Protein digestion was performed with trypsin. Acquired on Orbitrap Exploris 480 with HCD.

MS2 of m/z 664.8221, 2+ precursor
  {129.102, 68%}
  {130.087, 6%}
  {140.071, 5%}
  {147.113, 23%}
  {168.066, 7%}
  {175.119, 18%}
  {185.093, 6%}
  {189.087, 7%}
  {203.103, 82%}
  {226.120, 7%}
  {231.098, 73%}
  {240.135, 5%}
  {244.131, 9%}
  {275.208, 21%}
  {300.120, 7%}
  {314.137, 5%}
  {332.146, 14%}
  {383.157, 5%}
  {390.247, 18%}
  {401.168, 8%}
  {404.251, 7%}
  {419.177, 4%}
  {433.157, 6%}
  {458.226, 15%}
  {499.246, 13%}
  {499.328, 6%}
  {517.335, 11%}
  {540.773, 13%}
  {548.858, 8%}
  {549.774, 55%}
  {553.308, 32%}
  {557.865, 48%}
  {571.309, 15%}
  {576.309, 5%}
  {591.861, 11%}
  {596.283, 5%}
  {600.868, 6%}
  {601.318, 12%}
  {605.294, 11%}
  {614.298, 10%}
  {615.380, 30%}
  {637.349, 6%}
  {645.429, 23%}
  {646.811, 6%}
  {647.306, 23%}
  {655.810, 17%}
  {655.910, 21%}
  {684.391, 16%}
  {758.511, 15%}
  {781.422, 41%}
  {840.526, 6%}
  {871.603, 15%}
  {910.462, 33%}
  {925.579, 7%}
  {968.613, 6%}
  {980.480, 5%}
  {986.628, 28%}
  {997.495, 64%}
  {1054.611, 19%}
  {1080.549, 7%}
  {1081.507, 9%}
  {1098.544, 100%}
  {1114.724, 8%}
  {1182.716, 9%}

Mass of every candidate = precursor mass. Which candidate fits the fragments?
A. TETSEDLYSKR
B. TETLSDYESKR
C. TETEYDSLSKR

Selected: A, TETSEDLYSKR. Ion types: b and y; matched: 13 for A, 9 for B and 9 for C.

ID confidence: high, 99%
Identified fragments:
y9	1098.54
a2	203.10
b2	231.10
y8	997.50
y9 2+	549.77
y6	781.42
y7	910.46
y4	553.31
y1	175.12
y3	390.25
prec-H2O 2+	655.81
b3	332.15
y9-H2O 2+	540.77
y8 2+	499.25
y10-H2O 2+	605.29
y10 2+	614.30
y9-NH3	1081.51
b4-H2O	401.17
int TS	189.09
int TSED	433.16
b3-H2O	314.14
y8-NH3	980.48
b4	419.18
Probable second peptide in the scan: VDKDLIKIEKK, 2+, precursor 664.91. Ions: y1 147.11, y2 275.21, y3 404.25, b4 458.23, y4 517.34, b5 571.31, y5 645.43, b6 684.39, y6 758.51, y7 871.60, b8 925.58, y8 986.63, b9 1054.61, y9 1114.72, b10 1182.72